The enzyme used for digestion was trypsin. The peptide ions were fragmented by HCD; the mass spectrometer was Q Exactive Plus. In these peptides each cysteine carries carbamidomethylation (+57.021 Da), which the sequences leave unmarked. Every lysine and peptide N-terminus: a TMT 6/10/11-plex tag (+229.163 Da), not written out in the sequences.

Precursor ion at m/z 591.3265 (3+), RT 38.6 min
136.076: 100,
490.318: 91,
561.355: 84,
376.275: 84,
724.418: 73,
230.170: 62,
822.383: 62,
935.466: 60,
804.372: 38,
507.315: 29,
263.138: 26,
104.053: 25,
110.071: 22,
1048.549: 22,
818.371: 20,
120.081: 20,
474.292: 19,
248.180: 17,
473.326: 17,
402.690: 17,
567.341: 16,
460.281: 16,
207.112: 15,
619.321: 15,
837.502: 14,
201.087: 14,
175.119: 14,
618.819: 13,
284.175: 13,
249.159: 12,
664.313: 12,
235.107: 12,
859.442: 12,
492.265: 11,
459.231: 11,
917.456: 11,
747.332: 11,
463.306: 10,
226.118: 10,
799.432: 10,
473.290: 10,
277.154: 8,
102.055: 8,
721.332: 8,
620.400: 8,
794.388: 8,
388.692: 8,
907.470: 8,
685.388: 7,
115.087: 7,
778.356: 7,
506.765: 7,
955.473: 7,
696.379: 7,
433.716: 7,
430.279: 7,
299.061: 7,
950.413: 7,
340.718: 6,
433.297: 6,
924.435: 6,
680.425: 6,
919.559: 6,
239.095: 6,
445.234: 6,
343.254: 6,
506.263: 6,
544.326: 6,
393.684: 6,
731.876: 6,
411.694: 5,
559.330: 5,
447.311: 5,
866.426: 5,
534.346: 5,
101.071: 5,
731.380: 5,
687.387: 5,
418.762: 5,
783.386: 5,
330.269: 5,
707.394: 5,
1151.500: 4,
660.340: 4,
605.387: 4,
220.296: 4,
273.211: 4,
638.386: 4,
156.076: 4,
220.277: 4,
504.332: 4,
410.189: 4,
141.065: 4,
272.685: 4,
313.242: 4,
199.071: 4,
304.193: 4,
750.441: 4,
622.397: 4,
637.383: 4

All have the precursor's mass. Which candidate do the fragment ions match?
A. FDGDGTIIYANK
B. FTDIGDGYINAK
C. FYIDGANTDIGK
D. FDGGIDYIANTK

FDGDGTIIYANK, option A. Totals of matched b and y ions: 11 for A, 5 for B, 2 for C and 2 for D.

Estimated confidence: 0.99
Explained peaks: 376.275 y1; 490.318 y2; 561.355 y3; 724.418 y4; 837.502 y5; 492.265 b2; 664.313 b4; 721.332 b5; 822.383 b6; 935.466 b7; 1048.549 b8; 473.290 y2-NH3; 544.326 y3-NH3; 707.394 y4-NH3; 804.372 b6-H2O; 917.456 b7-H2O; 794.388 a6; 907.470 a7; 207.112 int YA-CO; 235.107 int YA; 249.159 int IY-CO; 277.154 int IY; 120.081 imm F; 136.076 imm Y; 230.170 cleaved tag